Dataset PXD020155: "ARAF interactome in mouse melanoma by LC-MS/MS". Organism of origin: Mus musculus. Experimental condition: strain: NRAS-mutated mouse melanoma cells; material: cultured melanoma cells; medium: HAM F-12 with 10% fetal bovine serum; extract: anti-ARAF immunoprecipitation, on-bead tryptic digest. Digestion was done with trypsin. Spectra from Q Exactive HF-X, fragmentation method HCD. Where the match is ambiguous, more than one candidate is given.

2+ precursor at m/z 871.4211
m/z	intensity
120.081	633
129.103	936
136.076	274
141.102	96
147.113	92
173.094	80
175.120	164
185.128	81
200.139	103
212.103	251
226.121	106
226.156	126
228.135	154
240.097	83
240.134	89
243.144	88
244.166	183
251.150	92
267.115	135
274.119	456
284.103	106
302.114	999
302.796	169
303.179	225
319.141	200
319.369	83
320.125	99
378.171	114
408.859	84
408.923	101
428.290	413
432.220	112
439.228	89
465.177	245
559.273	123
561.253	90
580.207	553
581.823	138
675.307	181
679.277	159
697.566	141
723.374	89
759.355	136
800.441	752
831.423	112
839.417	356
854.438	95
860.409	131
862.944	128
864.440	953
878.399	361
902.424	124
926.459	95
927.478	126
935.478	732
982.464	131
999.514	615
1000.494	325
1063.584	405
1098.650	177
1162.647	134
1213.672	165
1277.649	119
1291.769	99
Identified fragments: {"120.081": "immonium F", "136.076": "immonium Y", "175.120": "y1", "200.139": "int KA", "228.135": "int NI", "240.134": "int APA", "274.119": "a2", "284.103": "b2-H2O", "302.114": "b2", "465.177": "b3", "580.207": "b4", "581.823": "y10^2", "679.277": "b5", "800.441": "y7-CH4SO", "860.409": "b7-H2O", "864.440": "y7", "878.399": "b7", "935.478": "y8", "1063.584": "y9", "1098.650": "y10-CH4SO", "1162.647": "y10", "1213.672": "y11-CH4SO", "1277.649": "y11"}
Putative peptide: DWYDVKAPAM[Oxidation]FNIR
Assignment confidence: very high, 99%
Chemical formula: C80H116N20O22S; Precursor mass error: -1.0 ppm; Explained intensity: 53%; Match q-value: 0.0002; Residues whose order the peaks leave open: D1-W2, P8-I13